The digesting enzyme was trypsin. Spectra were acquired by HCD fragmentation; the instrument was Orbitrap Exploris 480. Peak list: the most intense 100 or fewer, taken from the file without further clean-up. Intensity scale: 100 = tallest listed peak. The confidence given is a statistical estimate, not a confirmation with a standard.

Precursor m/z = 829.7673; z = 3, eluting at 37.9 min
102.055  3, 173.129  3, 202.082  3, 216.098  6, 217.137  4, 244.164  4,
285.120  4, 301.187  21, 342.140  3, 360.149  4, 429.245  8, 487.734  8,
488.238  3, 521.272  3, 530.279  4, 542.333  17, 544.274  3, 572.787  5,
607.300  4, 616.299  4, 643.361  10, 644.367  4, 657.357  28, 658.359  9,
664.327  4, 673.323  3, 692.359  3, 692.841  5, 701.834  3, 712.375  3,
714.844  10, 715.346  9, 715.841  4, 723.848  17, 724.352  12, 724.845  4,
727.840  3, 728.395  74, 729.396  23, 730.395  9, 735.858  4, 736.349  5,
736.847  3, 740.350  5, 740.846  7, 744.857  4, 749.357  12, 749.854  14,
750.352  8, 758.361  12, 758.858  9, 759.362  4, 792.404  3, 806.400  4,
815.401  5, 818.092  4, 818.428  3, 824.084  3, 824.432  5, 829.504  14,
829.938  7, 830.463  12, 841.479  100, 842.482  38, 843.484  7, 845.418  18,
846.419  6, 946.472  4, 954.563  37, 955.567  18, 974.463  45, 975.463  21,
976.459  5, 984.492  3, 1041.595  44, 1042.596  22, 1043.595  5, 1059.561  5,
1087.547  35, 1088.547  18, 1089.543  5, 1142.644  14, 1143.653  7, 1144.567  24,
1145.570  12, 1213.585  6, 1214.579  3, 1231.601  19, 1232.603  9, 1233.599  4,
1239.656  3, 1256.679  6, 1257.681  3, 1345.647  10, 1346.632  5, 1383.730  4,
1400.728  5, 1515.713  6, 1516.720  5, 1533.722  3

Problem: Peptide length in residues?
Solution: A total of 23 residues.

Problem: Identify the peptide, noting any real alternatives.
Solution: MIRELSDELGSNTSILADLQGPK - 99%

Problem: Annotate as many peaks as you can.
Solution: 244.16 = y2+ | 301.19 = y3+ | 429.25 = y4+ | 542.33 = y5+ | 657.36 = y6+ | 728.40 = y7+ | 841.48 = y8+ | 954.56 = y9+ | 1041.60 = y10+ | 1142.64 = y11+ | 1256.68 = y12+ | 1400.73 = y14+ | 530.28 = b4+ | 643.36 = b5+ | 845.42 = b7+ | 974.46 = b8+ | 487.73 = b8++ | 1087.55 = b9+ | 544.27 = b9++ | 1144.57 = b10+ | 572.79 = b10++ | 1231.60 = b11+ | 616.30 = b11++ | 1345.65 = b12+ | 673.32 = b12++ | 723.85 = b13++ | 1533.72 = b14+ | 1239.66 = y12-NH3+ | 692.36 = y14-NH3++ | 712.38 = b6-H2O+ | 1213.59 = b11-H2O+ | 607.30 = b11-H2O++ | 714.84 = b13-H2O++ | 1515.71 = b14-H2O+ | 758.36 = b14-H2O++ | 815.40 = b15-NH3++ | 217.14 = a2+ | 946.47 = a8+ | 824.08 = prec-NH3+++ | 202.08 = internal SN | 216.10 = internal NT | 360.15 = internal GSNT | 102.06 = immonium E | 488.24 = b8++ iso1 | 644.37 = b5+ iso1 | 658.36 = y6+ iso1 | 715.35 = b13-H2O++ iso1 | 715.84 = b13-H2O++ iso2 | 724.35 = b13++ iso1 | 729.40 = y7+ iso1 | 730.40 = y7+ iso2 | 758.86 = b14-H2O++ iso1 | 759.36 = b14-H2O++ iso2 | 842.48 = y8+ iso1 | 843.48 = y8+ iso2 | 846.42 = b7+ iso1 | 955.57 = y9+ iso1 | 975.46 = b8+ iso1 | 976.46 = b8+ iso2 | 1042.60 = y10+ iso1 | 1043.60 = y10+ iso2 | 1088.55 = b9+ iso1 | 1089.54 = b9+ iso2 | 1143.65 = y11+ iso1 | 1145.57 = b10+ iso1 | 1214.58 = b11-H2O+ iso1 | 1232.60 = b11+ iso1 | 1233.60 = b11+ iso2 | 1257.68 = y12+ iso1 | 1516.72 = b14-H2O+ iso1

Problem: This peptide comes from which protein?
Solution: Pyruvate kinase (Celly_1256, F0RGQ5, Cellulophaga lytica), residues 52 to 74.

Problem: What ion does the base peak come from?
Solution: mz=841.479; ion=y8+; description=the last 8 residues (LADLQGPK), charge 1+

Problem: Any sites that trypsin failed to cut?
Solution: The sequence shows 1: after R3.